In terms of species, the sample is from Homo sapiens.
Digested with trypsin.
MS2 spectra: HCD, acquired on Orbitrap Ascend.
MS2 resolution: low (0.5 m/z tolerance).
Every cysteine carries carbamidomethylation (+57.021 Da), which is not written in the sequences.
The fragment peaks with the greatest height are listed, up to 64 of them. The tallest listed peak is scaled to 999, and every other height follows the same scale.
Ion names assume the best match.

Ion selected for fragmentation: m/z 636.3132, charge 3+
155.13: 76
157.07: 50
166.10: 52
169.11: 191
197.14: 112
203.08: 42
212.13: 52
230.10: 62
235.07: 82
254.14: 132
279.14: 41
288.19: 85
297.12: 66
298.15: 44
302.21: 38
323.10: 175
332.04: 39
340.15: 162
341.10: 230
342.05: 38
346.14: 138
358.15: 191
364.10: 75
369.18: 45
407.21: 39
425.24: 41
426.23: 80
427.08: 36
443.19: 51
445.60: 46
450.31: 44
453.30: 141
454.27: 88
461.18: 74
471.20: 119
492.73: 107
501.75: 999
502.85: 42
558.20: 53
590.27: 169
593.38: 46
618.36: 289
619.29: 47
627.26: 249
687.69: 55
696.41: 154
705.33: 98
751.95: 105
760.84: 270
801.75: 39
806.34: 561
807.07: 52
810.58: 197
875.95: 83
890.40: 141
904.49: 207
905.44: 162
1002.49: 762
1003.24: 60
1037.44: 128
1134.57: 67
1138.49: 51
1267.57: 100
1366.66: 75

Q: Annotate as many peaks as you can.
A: {"155.13": "y1 +K[Label:13C(6)15N(2)]", "254.14": "y2 +V", "364.10": "y9^3+", "696.41": "y12^2+ +TNS", "810.58": "y14^2+ +VE", "875.95": "y15^2+ +M", "904.49": "y16^2+ +G", "157.07": "b2 +VG", "288.19": "b3 +M", "751.95": "y13-H2O^2+", "501.75": "y13-H2O^3+", "760.84": "y13^2+ or b14-H2O^2+"}

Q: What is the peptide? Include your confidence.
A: VGMVETNSQDR[Label:13C(6)15N(4)]PVDDVK[Label:13C(6)15N(2)] (99%)